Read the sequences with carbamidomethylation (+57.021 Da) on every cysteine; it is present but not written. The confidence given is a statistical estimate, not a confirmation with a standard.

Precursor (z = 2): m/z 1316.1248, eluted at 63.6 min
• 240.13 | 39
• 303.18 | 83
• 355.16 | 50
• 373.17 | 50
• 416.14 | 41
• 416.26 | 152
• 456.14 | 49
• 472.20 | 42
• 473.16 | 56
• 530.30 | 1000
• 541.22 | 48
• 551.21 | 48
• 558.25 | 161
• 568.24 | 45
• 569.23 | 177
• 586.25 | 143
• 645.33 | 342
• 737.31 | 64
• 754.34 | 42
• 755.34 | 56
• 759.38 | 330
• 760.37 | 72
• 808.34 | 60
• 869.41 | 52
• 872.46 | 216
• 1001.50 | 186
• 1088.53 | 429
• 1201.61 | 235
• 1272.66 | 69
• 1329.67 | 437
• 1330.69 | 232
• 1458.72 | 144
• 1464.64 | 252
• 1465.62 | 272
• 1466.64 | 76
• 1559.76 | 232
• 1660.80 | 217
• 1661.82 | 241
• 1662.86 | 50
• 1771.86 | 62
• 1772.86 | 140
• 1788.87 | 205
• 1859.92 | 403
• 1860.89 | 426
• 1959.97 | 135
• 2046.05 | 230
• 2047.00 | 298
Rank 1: NAN[Deamidated]DGISVAQTTEGALSEINN[Deamidated]NLQR (50%) or N[Deamidated]ANDGISVAQTTEGALSEINN[Deamidated]NLQR (35%) or NAN[Deamidated]DGISVAQTTEGALSEINNN[Deamidated]LQR (5%)
Positional isomers that this scan does not fully resolve.
Observed mass: 2630.235 Da
Ions assigned (best match): 303.18 [y2], 416.26 [y3], 530.30 [y4], 645.33 [y5], 759.38 [y6], 872.46 [y7], 1001.50 [y8], 1088.53 [y9], 1201.61 [y10], 1272.66 [y11], 1329.67 [y12], 1458.72 [y13], 1559.76 [y14], 1660.80 [y15], 1788.87 [y16], 1859.92 [y17], 416.14 [b4], 473.16 [b5], 586.25 [b6], 1771.86 [y16-NH3], 456.14 [b5-NH3], 568.24 [b6-H2O], 569.23 [b6-NH3], 754.34 [b8-H2O], 558.25 [a6], 373.17 [internal DGIS], 472.20 [internal EINN[Deamidated]], 1661.82 [y15 isotope]

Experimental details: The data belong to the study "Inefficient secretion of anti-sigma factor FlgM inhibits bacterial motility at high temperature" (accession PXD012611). The sample analysed here came from Escherichia coli. Recorded for this sample: run type: fraction series; material: cells; pool: peptides of all growth temperatures (37°C and 42°C); extract: high pH reversed-phase peptide fraction. Digestion enzyme: trypsin. Instrument used: Q Exactive.